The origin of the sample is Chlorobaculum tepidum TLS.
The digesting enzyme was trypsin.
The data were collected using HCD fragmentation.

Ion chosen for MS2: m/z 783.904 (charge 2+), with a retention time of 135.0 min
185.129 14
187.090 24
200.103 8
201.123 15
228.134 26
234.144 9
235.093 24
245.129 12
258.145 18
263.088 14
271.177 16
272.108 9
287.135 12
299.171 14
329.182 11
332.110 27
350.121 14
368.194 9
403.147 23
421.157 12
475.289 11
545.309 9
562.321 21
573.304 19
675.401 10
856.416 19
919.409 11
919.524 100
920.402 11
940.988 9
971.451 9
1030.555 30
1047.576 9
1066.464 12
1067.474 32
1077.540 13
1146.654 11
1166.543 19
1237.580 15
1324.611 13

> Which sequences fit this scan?
* MMSAVQPFISGAISK (0.99)

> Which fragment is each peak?
919.524: y9, 1030.555: y10-NH3, 332.110: b3-H2O, 228.134: internal VQ, 235.093: a2, 403.147: b4-H2O, 562.321: y6, 573.304: internal PFISGA, 258.145: internal SAV, 201.123: internal IS, 185.129: internal AI, 299.171: internal AVQ, 263.088: b2, 350.121: b3, 245.129: internal PF, 421.157: b4, 329.182: internal ISGA, 1146.654: y11, 475.289: y5, 675.401: y7, 234.144: y2, 1047.576: y10

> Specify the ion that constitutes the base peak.
The ion observed at m/z 919.524 is y9. It represents the last 9 residues (PFISGAISK), charge 1+.

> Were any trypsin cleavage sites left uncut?
Count: 0.

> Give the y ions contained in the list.
y2, y5, y6, y7, y9, y10 and y11.